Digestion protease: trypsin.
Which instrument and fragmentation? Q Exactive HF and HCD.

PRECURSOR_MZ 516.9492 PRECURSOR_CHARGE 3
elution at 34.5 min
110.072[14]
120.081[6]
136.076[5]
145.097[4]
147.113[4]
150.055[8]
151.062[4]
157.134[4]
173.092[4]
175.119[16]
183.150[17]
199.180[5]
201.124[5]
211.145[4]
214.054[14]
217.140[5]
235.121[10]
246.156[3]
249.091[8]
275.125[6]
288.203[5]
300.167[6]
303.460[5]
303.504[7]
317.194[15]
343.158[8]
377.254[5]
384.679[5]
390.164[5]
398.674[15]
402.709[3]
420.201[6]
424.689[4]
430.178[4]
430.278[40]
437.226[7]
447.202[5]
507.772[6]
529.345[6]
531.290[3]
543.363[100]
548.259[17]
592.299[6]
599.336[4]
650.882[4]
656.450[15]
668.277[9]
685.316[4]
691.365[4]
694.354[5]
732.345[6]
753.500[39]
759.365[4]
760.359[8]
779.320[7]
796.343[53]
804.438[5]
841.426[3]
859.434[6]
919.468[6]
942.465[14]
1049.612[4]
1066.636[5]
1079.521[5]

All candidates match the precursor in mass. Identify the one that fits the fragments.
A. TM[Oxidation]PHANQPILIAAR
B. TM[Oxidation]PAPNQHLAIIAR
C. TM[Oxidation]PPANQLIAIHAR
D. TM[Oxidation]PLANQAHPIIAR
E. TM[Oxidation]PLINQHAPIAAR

It's A: TM[Oxidation]PHANQPILIAAR. Counting the matched b and y ions gives 15 for A, 7 for B, 4 for C, 4 for D and 6 for E.

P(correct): 99%
Explained peaks: 110.072 (imm(H)), 175.119 (y1), 183.150 (int PI-CO), 211.145 (int PI), 235.121 (int PH), 246.156 (y2), 249.091 (b2), 300.167 (y3-NH3), 317.194 (y3), 377.254 (y7++), 390.164 (b7-NH3++), 398.674 (b7++), 420.201 (int PHAN), 430.278 (y4), 447.202 (b8++), 543.363 (y5), 548.259 (int PHANQ), 650.882 (y12++), 656.450 (y6), 668.277 (b6), 732.345 (b7-CH4SO), 753.500 (y7), 779.320 (b7-NH3), 796.343 (b7), 1049.612 (y10-NH3), 1066.636 (y10)